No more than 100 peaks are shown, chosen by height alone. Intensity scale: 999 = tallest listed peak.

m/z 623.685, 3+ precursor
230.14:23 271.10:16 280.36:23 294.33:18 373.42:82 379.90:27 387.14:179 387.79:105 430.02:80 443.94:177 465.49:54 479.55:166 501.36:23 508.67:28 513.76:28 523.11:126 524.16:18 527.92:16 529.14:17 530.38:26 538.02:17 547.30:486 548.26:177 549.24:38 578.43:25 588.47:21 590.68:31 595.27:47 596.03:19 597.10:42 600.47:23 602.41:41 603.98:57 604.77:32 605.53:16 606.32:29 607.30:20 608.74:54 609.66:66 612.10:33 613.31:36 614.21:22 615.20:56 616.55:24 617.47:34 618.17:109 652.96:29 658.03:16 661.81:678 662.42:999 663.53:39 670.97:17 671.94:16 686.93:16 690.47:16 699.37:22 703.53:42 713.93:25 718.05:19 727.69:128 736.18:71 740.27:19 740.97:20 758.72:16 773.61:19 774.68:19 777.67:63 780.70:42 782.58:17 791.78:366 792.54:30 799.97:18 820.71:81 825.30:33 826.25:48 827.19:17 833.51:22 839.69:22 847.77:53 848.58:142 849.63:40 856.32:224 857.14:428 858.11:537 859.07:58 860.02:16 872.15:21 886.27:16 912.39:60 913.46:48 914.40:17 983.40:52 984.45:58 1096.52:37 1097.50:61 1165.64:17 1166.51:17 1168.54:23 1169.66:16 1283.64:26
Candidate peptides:
#1 [TMT6plex]-K[TMT6plex]GELASYDMQLR, firm, 99%
Modified residues: a TMT 6/10/11-plex tag on the N-terminus and a TMT 6/10/11-plex tag on K1
Elemental formula: C76[13C]8H139N19[15N]2O24S
Theoretical neutral mass: 1868.0232 Da
Share of listed intensity explained: 49%
Bonds covered: 9 of 11
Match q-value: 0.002
Protein match: Isocitrate dehydrogenase [NAD] subunit, mitochondrial (Idh3b, Q91VA7)
Protein positions: 121-132
Measured neutral mass: 1868.033 Da
Peptide ends: one end was not made by the enzyme
Labelled peaks:
m/z 547.30: y4
m/z 662.42: y5
m/z 825.30: y6
m/z 912.39: y7
m/z 983.40: y8
m/z 1096.52: y9
m/z 613.31: y10++
m/z 387.14: b3++
m/z 443.94: b4++
m/z 479.55: b5++
m/z 523.11: b6++
m/z 661.81: b8++
m/z 727.69: b9++
m/z 791.78: b10++
m/z 616.55: a2
m/z 548.26: y4 isotope
m/z 663.53: y5 isotope

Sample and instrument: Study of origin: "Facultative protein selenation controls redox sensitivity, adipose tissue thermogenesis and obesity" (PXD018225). Material from Mus musculus was analysed. The study developed a mass spectrometric method to detect selenium incorporated into proteins in place of sulfur, focusing on thermogenic adipose tissue in mice. It examined facultative selenocysteine incorporation at cysteine sites such as UCP1 C253 and the effect of dietary selenium supplementation. Cleavage enzyme: trypsin. Instrument: LTQ Orbitrap Velos; fragmentation: CID. Fragments were measured at unit resolution, so match them within 0.5 m/z.